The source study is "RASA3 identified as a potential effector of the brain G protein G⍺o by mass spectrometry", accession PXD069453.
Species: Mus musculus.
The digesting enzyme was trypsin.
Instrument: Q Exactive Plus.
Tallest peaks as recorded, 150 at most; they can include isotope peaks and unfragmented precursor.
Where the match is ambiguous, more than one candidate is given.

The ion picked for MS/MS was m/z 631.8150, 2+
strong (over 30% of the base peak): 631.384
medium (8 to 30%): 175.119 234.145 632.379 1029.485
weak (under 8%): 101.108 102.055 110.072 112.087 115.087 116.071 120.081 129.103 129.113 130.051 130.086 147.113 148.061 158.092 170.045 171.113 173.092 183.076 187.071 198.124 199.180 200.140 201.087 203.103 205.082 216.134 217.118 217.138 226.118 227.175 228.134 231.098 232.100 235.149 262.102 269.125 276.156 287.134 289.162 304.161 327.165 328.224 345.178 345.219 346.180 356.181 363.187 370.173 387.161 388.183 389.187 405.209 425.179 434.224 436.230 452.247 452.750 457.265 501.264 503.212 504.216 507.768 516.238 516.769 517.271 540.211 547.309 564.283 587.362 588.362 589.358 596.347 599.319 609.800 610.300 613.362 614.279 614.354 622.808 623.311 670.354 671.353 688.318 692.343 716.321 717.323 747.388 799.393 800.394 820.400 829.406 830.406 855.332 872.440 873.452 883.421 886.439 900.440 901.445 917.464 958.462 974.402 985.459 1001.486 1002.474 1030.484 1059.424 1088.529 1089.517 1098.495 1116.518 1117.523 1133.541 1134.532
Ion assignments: y2 (234.145), b9 (1029.485), y1-H2O (129.103), y1 (147.113), b8 (900.440), b9 isotope (1030.484), b6 (716.321), y1-NH3 (130.086), a9 (1001.486), b7 (829.406), y2-H2O (216.134), b2 (231.098), imm. E (102.055), b10 (1116.518), y3-H2O (345.178), b8 isotope (901.445), y9++ (516.769), y4 (434.224), y3 (363.187), b10 isotope (1117.523), prec-H2O++ (622.808), a2 (203.103), prec-H2O++ isotope (623.311), y2 isotope (235.149), y9++ isotope (517.271), b7 isotope (830.406), b4 (516.238), y5 (547.309), int. AE (201.087), b6 isotope (717.323), y7 (747.388), imm. K (101.108), y8++ (452.247), int. AE-CO (173.092), y2-H2O isotope (217.138), y2-NH3 (217.118), y3-H2O isotope (346.180), imm. R-NH3 (112.087), imm. R (129.113), b2 isotope (232.100), b8-NH3 (883.421), y8++ isotope (452.750), y9-H2O++ (507.768), int. AE-H2O (183.076)
ID: TEERAELAESK, 0.99
Calculated mass: 1261.6150 Da | Mass error: +0.3 ppm | Matched intensity: 36% | Cleavages seen: 8 of 10 | Species: Mus musculus | Precursor neutral mass: 1261.615 Da | Order not shown by the fragments: T1-E2, A5-E6